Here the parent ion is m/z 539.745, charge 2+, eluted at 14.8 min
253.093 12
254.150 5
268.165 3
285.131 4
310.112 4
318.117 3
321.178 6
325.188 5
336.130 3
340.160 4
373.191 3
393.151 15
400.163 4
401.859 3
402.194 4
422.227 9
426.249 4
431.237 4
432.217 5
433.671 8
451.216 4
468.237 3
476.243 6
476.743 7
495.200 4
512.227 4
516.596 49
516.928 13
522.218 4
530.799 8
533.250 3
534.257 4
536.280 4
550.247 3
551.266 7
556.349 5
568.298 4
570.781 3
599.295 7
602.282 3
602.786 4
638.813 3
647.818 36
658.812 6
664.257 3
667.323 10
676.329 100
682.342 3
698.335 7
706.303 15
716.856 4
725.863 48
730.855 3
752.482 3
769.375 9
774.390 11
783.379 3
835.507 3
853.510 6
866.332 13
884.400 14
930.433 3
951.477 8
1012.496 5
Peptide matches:
1) LVC[Carbamidomethyl]PNMGC[Carbamidomethyl]K	0.90
PTMs: carbamidomethylation on C3 and carbamidomethylation on C8
Formula: C43H75N13O13S3
Share of listed intensity explained: 7%
Bond coverage: 2 of 8
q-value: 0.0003
Protein match: Uncharacterized protein (MXAN_2087, Q1DAK7)
Organism: Myxococcus xanthus
Measured neutral mass: 1077.475 Da
Fragment annotation: 706.303 -> y6, 866.332 -> y7, 433.671 -> y7++, 373.191 -> b3

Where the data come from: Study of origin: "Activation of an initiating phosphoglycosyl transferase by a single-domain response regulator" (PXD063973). Sample organism: Myxococcus xanthus DK 1622. Sample details: strain: DK1622 background; material: cells. Proteins were subjected to digestion with trypsin. Instrument = Orbitrap Exploris 480; fragmentation = HCD.